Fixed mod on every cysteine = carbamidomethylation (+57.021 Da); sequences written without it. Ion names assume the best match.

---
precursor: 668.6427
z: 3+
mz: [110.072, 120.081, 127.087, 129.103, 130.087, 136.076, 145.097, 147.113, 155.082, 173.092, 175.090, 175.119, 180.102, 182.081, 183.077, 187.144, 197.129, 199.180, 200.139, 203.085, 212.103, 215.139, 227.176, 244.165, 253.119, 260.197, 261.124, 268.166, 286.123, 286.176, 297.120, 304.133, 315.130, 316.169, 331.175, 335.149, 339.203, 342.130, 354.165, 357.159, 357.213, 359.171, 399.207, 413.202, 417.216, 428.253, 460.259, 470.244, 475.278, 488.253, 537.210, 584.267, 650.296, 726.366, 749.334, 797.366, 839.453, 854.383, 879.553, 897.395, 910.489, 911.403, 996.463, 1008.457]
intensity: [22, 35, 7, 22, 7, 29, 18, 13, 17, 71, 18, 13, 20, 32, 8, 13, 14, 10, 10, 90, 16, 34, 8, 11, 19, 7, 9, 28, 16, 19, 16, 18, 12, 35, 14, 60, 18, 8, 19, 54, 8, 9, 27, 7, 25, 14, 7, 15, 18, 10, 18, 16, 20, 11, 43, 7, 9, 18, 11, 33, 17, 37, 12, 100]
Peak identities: 175.119 (y1 +R); 335.149 (y2 +C); 537.210 (y4 +SD); 650.296 (y5 +L); 797.366 (y6 +F); 854.383 (y7 +G); 911.403 (y8 +G); 1008.457 (y9 +P); 584.267 (b5); 897.395 (b8 +PSE); 996.463 (b9 +V); 212.103 (internal PGG); 342.130 (internal PED); 359.171 (internal PGGF); 413.202 (internal PSEV); 120.081 (imm F)
Potential peptides:
- KNPEDPSEVPGGFLSDCR, 0.99
Modified residues: only the fixed ones | Molecular formula: C84H130N24O31S | Calculated monoisotopic mass: 2002.9055 Da | Intensity explained: 30% | Bond coverage: 10 of 17 | Precursor neutral mass: 2002.906 Da | Stretches of unproven order: K1-D5, P6-E8, S15-D16

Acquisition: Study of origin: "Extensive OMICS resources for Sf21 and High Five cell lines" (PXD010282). Organisms in this study: Spodoptera frugiperda and Trichoplusia ni. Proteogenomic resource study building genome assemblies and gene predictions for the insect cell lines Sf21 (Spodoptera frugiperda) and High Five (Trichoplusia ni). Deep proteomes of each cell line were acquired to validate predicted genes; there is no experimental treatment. Sample details: strain: Sf21; material: cells; extract: tryptic peptides, high pH reversed-phase prefractionated; method: MaxQuant Andromeda peak list, HCD FTMS. The proteins underwent trypsin digestion. Charge deconvolution was applied to those fragments whose charge was readable.